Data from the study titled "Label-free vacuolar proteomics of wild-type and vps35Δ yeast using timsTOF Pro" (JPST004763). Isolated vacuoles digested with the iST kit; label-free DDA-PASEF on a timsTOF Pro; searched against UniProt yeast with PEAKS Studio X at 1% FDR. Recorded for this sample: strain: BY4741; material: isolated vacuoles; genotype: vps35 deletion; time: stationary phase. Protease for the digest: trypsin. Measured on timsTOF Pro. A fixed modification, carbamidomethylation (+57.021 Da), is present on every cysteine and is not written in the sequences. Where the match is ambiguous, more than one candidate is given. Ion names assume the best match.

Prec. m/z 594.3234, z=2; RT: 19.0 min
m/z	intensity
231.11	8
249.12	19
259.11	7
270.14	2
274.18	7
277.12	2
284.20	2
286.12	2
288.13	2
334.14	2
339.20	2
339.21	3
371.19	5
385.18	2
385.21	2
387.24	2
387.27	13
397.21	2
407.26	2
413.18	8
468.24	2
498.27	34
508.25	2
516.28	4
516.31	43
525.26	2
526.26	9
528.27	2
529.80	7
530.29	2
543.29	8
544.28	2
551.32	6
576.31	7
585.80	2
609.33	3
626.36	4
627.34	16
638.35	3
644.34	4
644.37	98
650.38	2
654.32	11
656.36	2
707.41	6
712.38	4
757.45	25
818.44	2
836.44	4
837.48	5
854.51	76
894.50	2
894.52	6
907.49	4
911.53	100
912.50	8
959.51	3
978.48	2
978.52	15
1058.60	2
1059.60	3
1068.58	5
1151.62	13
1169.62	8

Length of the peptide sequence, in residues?
Residue count: 10.

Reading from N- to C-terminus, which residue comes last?
Residue: arginine (R).

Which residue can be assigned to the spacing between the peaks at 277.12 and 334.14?
The step is 57.02; glycine (G) has residue mass 57.02 and matches it.

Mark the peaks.
274.18 = y2 +VR, 387.27 = y3 +I, 516.31 = y4 +E, 644.37 = y5 +Q, 757.45 = y6 +I, 854.51 = y7 +P, 911.53 = y8 +G, 1058.60 = y9 +F, 529.80 = y9^2, 277.12 = b2 +EF, 334.14 = b3 +G, 544.28 = b5 +PI, 626.36 = y5-18, 627.34 = y5-17, 837.48 = y7-17, 894.50 = y8-17, 259.11 = b2-18, 413.18 = b4-18, 526.26 = b5-18, 654.32 = b6-18, 249.12 = a2, 516.28 = a5

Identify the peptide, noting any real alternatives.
{"EFGPIQEIVR": "99%"}